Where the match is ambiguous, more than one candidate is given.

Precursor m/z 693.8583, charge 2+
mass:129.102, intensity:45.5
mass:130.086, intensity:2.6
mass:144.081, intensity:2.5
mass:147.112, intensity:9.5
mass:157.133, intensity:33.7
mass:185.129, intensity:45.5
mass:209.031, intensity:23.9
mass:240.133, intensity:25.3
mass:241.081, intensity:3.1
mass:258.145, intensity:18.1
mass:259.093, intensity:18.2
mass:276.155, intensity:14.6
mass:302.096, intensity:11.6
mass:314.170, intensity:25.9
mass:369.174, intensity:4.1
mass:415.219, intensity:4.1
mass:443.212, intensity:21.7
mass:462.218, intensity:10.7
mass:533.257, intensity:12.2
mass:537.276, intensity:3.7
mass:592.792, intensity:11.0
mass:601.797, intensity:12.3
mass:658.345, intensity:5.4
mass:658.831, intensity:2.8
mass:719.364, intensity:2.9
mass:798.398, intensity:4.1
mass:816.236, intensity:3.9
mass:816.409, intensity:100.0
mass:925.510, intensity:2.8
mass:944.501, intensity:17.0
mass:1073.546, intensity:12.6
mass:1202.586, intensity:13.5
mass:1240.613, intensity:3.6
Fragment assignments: 147.112 y1, 276.155 y2, 462.218 y4, 533.257 y5, 719.364 y7, 816.409 y8, 944.501 y9, 1073.546 y10, 537.276 y10++, 1202.586 y11, 601.797 y11++, 658.345 y12++, 185.129 b2, 314.170 b3, 443.212 b4, 925.510 b9, 1240.613 b12, 129.102 y1-H2O, 130.086 y1-NH3, 258.145 y2-H2O, 798.398 y8-H2O, 592.792 y11-H2O++, 157.133 a2, 415.219 a4, 241.081 int. EE-H2O, 259.093 int. EE
Top hit: ALEEKPSVAGEEK (99%)
Modifications: none
Molecular formula: C59H99N15O23
Calculated mass: 1385.7038 Da
Error: -1.3 ppm
Matched intensity: 86%
Bond coverage: 10 of 12
Protein: 30S ribosomal protein S1 (BSQ49_06375, A0A3S6QPJ1)
Location: 356-368
Organism: Liquorilactobacillus hordei
Measured neutral mass: 1385.702 Da
Residues whose order the peaks leave open: S7-V8, G10-E11

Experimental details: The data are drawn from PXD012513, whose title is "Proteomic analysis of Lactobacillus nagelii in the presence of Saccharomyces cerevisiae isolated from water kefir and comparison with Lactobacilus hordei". Recorded for this sample: organism: Liquorilactobacillus hordei; strain: TMW 1.1822; material: whole culture cells; treatment: none (single culture); time: 10 hour; medium: water kefir medium. The enzyme used for digestion was trypsin. Which instrument and fragmentation? Q Exactive HF and HCD.